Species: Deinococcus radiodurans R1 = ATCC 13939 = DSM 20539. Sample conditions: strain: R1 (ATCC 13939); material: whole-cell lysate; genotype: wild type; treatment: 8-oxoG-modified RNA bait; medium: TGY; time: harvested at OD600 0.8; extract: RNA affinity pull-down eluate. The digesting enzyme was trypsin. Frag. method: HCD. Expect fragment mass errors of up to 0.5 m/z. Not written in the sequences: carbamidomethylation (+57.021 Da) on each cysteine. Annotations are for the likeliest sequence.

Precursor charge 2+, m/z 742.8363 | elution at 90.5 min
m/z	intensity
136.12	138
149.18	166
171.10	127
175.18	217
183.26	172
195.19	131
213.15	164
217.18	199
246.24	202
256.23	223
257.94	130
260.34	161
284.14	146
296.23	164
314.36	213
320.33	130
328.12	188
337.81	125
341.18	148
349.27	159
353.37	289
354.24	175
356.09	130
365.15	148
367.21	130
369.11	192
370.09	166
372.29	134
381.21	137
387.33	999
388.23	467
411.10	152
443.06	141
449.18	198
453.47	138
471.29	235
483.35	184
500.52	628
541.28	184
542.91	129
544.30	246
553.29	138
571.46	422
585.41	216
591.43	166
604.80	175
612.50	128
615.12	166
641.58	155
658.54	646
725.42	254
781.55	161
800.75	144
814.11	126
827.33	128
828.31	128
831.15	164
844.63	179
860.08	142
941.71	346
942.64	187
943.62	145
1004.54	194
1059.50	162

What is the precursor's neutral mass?
It is 1483.658 Da, since (m/z − 1.00728) × 2 gives that value.

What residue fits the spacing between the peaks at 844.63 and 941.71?
gap=97.08; residue=proline (P); residue mass=97.05

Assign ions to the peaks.
ion	m/z
y1	175.18
b2-H2O	195.19
b2	213.15
b3-H2O	296.23
b3	314.36
y3	387.33
y4	500.52
b5	544.30
y5	571.46
b6 or y6-NH3	641.58
y6	658.54
y7	844.63
y8	941.71
y8 isotope	942.64

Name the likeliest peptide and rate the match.
(-17.03)-QTTDDPWSALPDR, 99%

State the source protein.
Small ribosomal subunit protein bS1 (DR_1983, Q9RSY6), residues 454 to 466.

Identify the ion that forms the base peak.
Ion y3 is the peak at m/z 387.33: the last 3 residues (PDR), charge 1+.

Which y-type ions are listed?
y1, y3, y4, y5, y6, y7 and y8.

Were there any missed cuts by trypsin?
Count: 0.